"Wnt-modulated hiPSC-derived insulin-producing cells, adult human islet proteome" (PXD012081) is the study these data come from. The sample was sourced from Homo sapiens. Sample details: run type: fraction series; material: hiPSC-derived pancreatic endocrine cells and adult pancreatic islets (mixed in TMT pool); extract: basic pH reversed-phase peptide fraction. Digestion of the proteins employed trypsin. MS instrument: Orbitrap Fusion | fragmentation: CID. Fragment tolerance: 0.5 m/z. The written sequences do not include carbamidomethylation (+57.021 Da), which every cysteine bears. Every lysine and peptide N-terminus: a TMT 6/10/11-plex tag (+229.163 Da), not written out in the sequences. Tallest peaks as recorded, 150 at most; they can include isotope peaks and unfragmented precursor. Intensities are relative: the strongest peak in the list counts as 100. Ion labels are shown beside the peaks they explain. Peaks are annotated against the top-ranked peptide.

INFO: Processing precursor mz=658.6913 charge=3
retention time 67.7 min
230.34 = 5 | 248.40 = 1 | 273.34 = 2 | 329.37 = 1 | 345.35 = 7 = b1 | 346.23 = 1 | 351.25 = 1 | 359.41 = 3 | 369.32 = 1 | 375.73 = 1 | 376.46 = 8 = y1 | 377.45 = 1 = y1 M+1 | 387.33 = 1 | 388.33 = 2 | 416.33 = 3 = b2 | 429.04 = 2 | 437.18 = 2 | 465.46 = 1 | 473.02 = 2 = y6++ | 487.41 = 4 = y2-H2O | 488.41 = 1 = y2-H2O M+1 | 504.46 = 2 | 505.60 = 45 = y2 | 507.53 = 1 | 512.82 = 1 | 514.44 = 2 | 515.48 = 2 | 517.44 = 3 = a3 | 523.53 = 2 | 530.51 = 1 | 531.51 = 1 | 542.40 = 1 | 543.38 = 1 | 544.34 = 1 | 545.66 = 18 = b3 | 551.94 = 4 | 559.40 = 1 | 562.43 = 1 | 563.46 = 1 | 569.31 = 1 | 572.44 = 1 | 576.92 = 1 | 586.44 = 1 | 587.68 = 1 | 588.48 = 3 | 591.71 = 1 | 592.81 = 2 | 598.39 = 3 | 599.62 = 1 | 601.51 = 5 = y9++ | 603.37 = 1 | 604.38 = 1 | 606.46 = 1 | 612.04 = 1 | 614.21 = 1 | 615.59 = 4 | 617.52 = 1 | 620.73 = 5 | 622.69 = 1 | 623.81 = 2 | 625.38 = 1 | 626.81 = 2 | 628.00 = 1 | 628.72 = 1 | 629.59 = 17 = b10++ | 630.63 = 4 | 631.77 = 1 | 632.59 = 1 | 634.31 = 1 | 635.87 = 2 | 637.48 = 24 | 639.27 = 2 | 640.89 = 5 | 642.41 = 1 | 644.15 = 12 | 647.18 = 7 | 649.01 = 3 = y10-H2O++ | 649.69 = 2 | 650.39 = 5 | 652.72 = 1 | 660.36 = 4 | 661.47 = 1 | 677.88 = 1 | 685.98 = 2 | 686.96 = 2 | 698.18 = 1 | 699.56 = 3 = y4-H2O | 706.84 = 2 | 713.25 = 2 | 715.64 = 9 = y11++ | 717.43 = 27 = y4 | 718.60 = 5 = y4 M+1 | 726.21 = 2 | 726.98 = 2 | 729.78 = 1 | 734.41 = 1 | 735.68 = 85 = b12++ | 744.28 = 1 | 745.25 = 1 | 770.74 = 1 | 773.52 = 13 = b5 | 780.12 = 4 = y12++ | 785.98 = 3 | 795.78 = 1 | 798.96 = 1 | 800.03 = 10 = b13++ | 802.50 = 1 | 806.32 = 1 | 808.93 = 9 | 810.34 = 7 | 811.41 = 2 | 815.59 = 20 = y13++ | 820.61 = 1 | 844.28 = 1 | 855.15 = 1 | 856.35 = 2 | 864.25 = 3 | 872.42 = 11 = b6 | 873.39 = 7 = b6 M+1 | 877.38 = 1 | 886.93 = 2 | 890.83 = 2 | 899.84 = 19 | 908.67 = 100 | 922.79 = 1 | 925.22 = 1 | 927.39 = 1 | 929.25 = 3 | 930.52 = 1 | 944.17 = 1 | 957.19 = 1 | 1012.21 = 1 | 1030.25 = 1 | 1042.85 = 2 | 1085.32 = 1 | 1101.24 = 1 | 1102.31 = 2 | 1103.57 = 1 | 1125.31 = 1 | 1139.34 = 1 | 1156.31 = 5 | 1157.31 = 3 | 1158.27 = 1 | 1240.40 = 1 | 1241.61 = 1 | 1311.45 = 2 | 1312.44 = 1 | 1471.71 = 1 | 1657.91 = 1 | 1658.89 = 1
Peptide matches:
#1 DAEDIVGTARPDEK - almost certain, 99%
Modified residues: only the fixed ones; Elemental formula: C78[13C]8H142N20[15N]2O30; Error: +2.5 ppm; Intensity explained: 46%; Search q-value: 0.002; Taxon: Homo sapiens; Measured neutral mass: 1973.052 Da; Cleavage: one end was not made by the enzyme